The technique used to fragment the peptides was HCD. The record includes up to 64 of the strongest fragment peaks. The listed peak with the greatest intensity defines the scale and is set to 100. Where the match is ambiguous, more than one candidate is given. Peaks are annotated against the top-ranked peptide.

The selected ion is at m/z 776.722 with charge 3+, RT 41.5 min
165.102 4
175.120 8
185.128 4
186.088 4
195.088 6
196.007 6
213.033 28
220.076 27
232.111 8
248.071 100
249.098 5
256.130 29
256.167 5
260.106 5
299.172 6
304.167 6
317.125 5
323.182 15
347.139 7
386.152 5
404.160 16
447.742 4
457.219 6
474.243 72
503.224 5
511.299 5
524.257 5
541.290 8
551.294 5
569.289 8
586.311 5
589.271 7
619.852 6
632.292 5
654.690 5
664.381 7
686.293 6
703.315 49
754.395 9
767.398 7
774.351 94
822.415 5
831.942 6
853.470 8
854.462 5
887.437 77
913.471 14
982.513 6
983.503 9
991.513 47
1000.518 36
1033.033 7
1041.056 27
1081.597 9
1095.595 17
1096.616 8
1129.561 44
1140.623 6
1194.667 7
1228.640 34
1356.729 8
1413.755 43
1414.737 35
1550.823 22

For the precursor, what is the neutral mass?
First m/z − 1.00728, then × 3: 2327.144 Da.

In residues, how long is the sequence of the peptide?
Length: 21 residues.

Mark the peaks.
175.12  y1
185.13  int(IA)
186.09  int(AN)
195.09  int(HG)
220.08  a2
232.11  int(C[Carbamidomethyl]V-CO)
248.07  b2
256.17  int(VGV)
260.11  int(C[Carbamidomethyl]V)
299.17  int(IAN)
304.17  int(GVF)
323.18  int(HGK)
347.14  b3
386.15  b4-H2O
404.16  b4
457.22  y4-NH3
474.24  y4
503.22  b5
589.27  y5
632.29  b6-H2O
686.29  y6-NH3
703.32  y6
767.40  y14-NH3++
774.35  y7
887.44  y8
913.47  y16++
982.51  y9-H2O
983.50  y9-NH3
991.51  y18++
1000.52  y9
1041.06  y19++
1129.56  y10
1228.64  y11
1356.73  y12
1413.76  y13
1550.82  y14

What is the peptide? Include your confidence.
SC[Carbamidomethyl]VGVFQHGKVEIIANDQGNR - 0.99

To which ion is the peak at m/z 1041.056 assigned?
The identity of the m/z 1041.056 peak is y19++: the last 19 residues (VGVFQHGKVEIIANDQGNR), charge 2+.

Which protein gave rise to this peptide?
Heat shock-related 70 kDa protein 2 (HSPA2, P54652), residues 17 to 37; the same sequence is also encoded elsewhere (other genes: 4).

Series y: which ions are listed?
y1, y4, y5, y6, y7, y8, y9, y10, y11, y12, y13, y14, y16, y18 and y19.